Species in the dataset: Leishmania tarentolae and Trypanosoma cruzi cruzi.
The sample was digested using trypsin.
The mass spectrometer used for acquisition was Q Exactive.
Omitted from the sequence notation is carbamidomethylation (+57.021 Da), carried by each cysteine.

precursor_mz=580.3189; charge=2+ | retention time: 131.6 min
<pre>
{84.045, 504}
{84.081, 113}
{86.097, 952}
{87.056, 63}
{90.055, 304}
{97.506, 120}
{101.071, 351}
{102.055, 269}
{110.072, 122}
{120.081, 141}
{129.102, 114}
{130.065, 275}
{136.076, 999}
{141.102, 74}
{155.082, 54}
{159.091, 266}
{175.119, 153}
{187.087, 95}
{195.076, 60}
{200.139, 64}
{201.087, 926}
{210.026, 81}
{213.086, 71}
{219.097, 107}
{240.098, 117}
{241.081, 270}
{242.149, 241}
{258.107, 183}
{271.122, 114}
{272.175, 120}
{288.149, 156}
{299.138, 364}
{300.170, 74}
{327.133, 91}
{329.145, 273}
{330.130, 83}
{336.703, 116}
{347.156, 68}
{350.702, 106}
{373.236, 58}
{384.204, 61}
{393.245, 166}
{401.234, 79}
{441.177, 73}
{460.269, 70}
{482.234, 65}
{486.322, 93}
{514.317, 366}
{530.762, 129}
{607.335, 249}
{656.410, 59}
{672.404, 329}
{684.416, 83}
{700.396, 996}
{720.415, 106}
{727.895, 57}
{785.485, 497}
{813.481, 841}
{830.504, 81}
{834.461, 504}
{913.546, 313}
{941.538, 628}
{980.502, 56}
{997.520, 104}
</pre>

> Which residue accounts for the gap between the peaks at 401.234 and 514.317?
Difference 113.083, in line with leucine or isoleucine (L/I) (residue mass 113.084).

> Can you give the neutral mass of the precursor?
Evaluating 2 × (m/z − 1.00728) gives 1158.623 Da.

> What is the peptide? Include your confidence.
MRILWLQEA (confidence 99%)

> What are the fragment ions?
84.045 Imm-E-H2O | 86.097 Imm-L/I | 90.055 y1 | 101.071 Imm-Q | 102.055 Imm-E | 159.091 Imm-W | 201.087 y2-H2O | 219.097 y2 | 240.098 internal QE-H2O | 242.149 internal LQ | 258.107 internal QE | 271.122 b2-NH3 | 272.175 internal LW-CO | 288.149 b2 | 300.170 internal LW | 329.145 y3-H2O | 330.130 y3-NH3 | 347.156 y3 | 350.702 b5^2 | 373.236 a3 | 384.204 b3-NH3 | 401.234 b3 | 486.322 a4 | 514.317 b4 | 672.404 a5 | 700.396 b5 | 785.485 a6 | 813.481 b6 | 913.546 a7 | 941.538 b7
Probable co-eluting peptide: YYNIFWVR/2 at m/z 580.80, with 175.119 y1 | 327.133 b2 | 441.177 b3 | 460.269 y3 | 607.335 y4 | 720.415 y5 | 834.461 y6 | 997.520 y7